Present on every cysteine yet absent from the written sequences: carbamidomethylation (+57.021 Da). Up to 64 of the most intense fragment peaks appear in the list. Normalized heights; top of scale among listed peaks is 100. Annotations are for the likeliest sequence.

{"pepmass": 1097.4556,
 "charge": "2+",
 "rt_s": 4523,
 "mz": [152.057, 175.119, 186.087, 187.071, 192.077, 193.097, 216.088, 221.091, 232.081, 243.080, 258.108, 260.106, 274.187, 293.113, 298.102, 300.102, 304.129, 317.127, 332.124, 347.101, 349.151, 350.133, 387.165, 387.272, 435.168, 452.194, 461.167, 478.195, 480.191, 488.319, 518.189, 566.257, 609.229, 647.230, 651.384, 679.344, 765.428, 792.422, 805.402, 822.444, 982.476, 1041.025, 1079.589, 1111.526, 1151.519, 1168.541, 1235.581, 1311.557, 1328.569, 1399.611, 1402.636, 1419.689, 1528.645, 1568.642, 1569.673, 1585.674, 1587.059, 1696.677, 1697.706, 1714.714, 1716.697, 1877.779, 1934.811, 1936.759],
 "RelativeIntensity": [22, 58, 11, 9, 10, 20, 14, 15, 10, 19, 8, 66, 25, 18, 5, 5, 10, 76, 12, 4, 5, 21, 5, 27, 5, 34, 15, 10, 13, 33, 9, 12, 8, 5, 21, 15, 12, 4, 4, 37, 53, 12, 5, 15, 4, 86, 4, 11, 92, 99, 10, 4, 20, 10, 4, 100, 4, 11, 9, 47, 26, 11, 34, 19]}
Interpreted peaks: y1 +R = 175.119 | y2 +V = 274.187 | y3 +L = 387.272 | y4 +T = 488.319 | y5 +Y = 651.384 | y6 +N = 765.428 | y7 +G = 822.444 | y8 +C = 982.476 | y9 +E = 1111.526 | y10 +G = 1168.541 | y11 +C = 1328.569 | y12 +A = 1399.611 | y13 +E = 1528.645 | y14 +G = 1585.674 | y15 +E = 1714.714 | y16 +Y = 1877.779 | y17 +G = 1934.811 | b2 +MQ = 260.106 | b3 +G = 317.127 | b4 +Y = 480.191 | b5 +E = 609.229 | y10-NH3 = 1151.519 | y11-NH3 = 1311.557 | y14-NH3 = 1568.642 | b2-NH3 = 243.080 | b3-NH3 = 300.102 | a4 = 452.194 | QG internal = 186.087 | EG internal = 187.071 | GY-CO internal = 193.097 | GY internal = 221.091 | GEA internal = 258.108 | YE internal = 293.113 | GYE-H2O internal = 332.124 | CGE internal = 347.101 | QGY internal = 349.151 | GYE internal = 350.133 | QGYE internal = 478.195
Interpretation: MQGYEGEACGECGNYTLVR
P(correct): 99%
Other possibilities: none
Elemental formula: C89H136N26O33S3
Intensity explained: 82%
Bond coverage: 17 of 18
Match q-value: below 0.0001
Source protein: Vitamin B12-dependent ribonucleotide reductase (nrdJ, Q5LRJ1)
Taxon: Ruegeria pomeroyi

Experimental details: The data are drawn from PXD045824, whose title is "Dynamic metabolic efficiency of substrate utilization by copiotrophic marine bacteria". Species listed for the study: Alteromonas macleodii and Ruegeria pomeroyi DSS-3. Conditions of this sample: strain: DSS-3; material: cells; medium: glucose + acetate. Proteolysis: trypsin. Spectra were acquired on Orbitrap Fusion.